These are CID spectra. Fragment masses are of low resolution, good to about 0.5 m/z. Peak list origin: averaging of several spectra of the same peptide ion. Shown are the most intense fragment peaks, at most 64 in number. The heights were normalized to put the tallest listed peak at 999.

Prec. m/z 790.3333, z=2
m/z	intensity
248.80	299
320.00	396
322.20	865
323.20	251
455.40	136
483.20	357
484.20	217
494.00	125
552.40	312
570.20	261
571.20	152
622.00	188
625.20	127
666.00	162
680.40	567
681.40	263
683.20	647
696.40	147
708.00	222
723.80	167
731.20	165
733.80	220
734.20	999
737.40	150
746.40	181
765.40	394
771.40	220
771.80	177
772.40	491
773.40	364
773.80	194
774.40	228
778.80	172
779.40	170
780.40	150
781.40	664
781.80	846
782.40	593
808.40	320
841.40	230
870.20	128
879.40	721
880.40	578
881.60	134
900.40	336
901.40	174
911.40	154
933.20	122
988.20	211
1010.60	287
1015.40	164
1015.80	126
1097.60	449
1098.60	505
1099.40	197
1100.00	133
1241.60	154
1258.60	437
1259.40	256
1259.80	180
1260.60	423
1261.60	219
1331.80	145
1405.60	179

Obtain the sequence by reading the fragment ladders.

The uncharged mass of the precursor at m/z 790.3333 (2+) is 1578.652 Da.

y-ion series, C-terminus onward, starting at 19.018 (water plus a proton):
y2 322.20: +303.18 = possibly F + R, or M(+15.99) + R (order not shown)
y 680.40: +358.20 = a gap that this step does not resolve
y 808.40: +128.00 = K/Q
y 879.40: +71.00 = A
y 1010.60: +131.20 = M
y 1097.60: +87.00 = S
y 1260.60: +163.00 = Y
y 1331.80: +71.20 = A
Between the last y ion and the whole peptide (MH+): 247.86 = possibly F + T, or M(+15.99) + T (order not shown)

b ladder from the N-terminus, baseline proton = 1.007:
b 320.00: +318.99 = possibly R + Y (order not shown)
b 483.20: +163.20 = Y
b 570.20: +87.00 = S
b 772.40: +202.20 = possibly A + M, or C + V, or D + S, or T + T (order not shown)
b 900.40: +128.00 = K/Q
b 1258.60: +358.20 = a gap that this step does not resolve
b 1405.60: +147.00 = F
Delta (MH+ - H2O - last b): 156.05 = R

From these steps alone: [247.86 Da]AYSMA(K/Q)[358.20 Da]FR.

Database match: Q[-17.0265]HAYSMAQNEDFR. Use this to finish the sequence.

247.86: Q[-17.0265]H, 248.091 by calculation
358.20: NED, 358.112 by calculation
Peptide mass: 1578.652 Da (calculated).

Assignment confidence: near certain, 99%
Peaks accounted for: 322.20 (y2 +FR), 680.40 (y5 +NED), 808.40 (y6 +Q), 879.40 (y7 +A), 1010.60 (y8 +M), 1097.60 (y9 +S), 1260.60 (y10 +Y), 1331.80 (y11 +A), 320.00 (b3 +Q[-17.0265]HA), 483.20 (b4 +Y), 570.20 (b5 +S), 772.40 (b7 +MA), 900.40 (b8 +Q), 1258.60 (b11 +NED), 1405.60 (b12 +F), 552.40 (b5-H2O), 683.20 (b6-H2O), 1241.60 (b11-NH3), 781.80 (p-H2O++), 681.40 (y5 iso1), 901.40 (b8 iso1), 1259.40 (b11 iso1), 1261.60 (y10 iso1)